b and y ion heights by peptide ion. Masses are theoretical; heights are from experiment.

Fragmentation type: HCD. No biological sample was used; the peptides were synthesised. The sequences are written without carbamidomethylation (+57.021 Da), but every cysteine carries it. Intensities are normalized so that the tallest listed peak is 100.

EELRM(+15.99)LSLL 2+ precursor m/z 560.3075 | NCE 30
132.102 = 64 y1
245.186 = 71 y2
259.092 = 18 b2
332.218 = 4 y3
338.160 = 4 b5^2
394.702 = 10 b6^2
438.218 = 33 b7^2
494.760 = 4 b8^2
528.278 = 5 b4
675.313 = 6 b5
748.439 = 10 y6
788.397 = 26 b6
861.523 = 16 y7
875.429 = 100 b7
988.513 = 57 b8

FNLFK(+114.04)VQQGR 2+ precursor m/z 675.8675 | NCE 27
175.119 = 6 y1
232.140 = 26 y2
262.119 = 99 b2
360.199 = 30 y3
375.203 = 57 b3
415.236 = 7 y6^2
488.258 = 63 y4
488.770 = 25 y7^2
522.271 = 10 b4
545.312 = 54 y8^2
587.326 = 88 y5
602.333 = 18 y9^2
764.409 = 21 b5
829.464 = 90 y6
863.477 = 18 b6
976.532 = 100 y7
991.536 = 7 b7
1089.616 = 38 y8
1119.595 = 7 b8
1176.616 = 1 b9
1203.659 = 2 y9

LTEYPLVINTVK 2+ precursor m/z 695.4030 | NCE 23
147.113 = 2 y1
215.139 = 21 b2
344.182 = 25 b3
442.284 = 17 y8^2
461.272 = 5 y4
507.245 = 22 b4
523.816 = 10 y9^2
574.356 = 10 y5
588.337 = 4 y10^2
604.298 = 2 b5
638.861 = 5 y11^2
673.424 = 5 y6
717.382 = 1 b6
786.508 = 5 y7
816.450 = 3 b7
883.561 = 100 y8
1046.625 = 20 y9
1175.667 = 19 y10
1276.715 = 3 y11

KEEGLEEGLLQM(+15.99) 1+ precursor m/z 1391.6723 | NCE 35
166.053 = 7 y1
258.145 = 16 b2
294.112 = 35 y2
387.187 = 20 b3
407.196 = 22 y3
444.209 = 9 b4
520.280 = 3 y4
557.293 = 45 b5
577.301 = 6 y5
686.336 = 62 b6
706.344 = 6 y6
815.378 = 66 b7
835.387 = 4 y7
872.400 = 39 b8
985.484 = 100 b9
1005.492 = 2 y9
1098.568 = 87 b10
1226.626 = 40 b11